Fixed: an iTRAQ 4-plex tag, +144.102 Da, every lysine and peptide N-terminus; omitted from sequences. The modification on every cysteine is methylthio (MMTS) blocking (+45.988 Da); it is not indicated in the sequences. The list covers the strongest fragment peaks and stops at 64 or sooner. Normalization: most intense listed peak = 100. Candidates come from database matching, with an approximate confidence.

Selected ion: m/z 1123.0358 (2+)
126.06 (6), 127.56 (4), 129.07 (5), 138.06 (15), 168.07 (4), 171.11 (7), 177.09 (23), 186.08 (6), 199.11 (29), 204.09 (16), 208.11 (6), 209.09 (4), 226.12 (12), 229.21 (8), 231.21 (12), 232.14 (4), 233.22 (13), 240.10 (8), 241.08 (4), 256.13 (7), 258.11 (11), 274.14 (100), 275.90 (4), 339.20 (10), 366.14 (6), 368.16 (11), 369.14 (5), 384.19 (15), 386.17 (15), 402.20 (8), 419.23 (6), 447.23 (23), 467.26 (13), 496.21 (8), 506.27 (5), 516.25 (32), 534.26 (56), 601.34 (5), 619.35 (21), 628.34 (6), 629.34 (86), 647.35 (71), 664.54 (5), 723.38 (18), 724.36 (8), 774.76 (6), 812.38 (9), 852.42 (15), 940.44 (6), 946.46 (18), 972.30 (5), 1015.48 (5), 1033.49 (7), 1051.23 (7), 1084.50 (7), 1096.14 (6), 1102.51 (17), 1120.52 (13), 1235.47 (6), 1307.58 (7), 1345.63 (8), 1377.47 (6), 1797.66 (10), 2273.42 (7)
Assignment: SSQSLPSDSSPQLQQEQPTG
Chance of being right: 99%
Formula: C89[13C]3H149N26[15N]O38; Calculated monoisotopic mass: 2244.0628 Da; Mass error: -2.6 ppm; Share of listed intensity explained: 72%; Backbone bonds with an ion: 11 of 19; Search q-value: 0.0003; Organism: Mus musculus; Measured neutral mass: 2244.057 Da
Peak assignments: y2 +TG 177.09, y3 +P 274.14, y4 +Q 402.20, b1 +S 232.14, b3 +SQ 447.23, b4 +S 534.26, b5 +L 647.35, b8 +PSD 946.46, b9 +S 1033.49, b10 +S 1120.52, b12 +PQ 1345.63, y3-H2O 256.13, y4-H2O 384.19, b4-H2O 516.25, b5-H2O 629.34, b9-H2O 1015.48, b10-H2O 1102.51, a3 419.23, a4 506.27, a5 619.35, internal PT-CO 171.11, internal PT 199.11, internal PQ 226.12, internal QE-H2O 240.10, internal QE 258.11, internal PQL 339.20, internal QQE-H2O 368.16, internal QQE 386.17, internal PQLQ 467.26, internal PQLQQE 724.36

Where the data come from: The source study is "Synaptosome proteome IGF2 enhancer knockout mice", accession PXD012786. The sample analysed here came from Mus musculus. Digestion of the proteins employed trypsin. Which instrument? Q Exactive.